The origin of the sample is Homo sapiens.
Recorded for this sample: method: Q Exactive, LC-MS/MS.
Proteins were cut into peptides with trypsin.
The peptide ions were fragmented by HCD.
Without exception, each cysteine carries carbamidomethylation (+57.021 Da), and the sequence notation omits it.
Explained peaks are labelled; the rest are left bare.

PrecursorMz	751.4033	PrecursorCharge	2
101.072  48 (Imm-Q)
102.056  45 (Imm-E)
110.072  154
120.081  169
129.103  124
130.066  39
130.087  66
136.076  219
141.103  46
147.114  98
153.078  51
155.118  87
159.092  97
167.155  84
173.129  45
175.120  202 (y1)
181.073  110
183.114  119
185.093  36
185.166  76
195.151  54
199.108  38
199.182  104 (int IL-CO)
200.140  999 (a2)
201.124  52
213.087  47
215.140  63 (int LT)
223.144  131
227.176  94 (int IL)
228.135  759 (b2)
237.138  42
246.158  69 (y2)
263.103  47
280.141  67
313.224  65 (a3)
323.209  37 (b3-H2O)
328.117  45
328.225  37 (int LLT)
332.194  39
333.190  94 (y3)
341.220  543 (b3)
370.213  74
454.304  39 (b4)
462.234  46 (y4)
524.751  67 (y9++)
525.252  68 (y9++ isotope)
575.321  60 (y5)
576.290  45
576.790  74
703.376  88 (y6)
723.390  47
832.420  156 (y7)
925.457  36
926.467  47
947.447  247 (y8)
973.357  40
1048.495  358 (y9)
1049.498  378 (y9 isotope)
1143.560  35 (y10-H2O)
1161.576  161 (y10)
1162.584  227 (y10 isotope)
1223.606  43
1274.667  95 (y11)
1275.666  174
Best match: NILLTN[Deamidated]EQLESAR
Estimated probability: 99%
Chemical formula: C63H108N18O24; Calculated monoisotopic mass: 1500.7784 Da; Mass error: +9.1 ppm; Intensity explained: 65%; Protein: Sideroflexin-1 (SFXN1, Q9H9B4); Position in protein: 36-48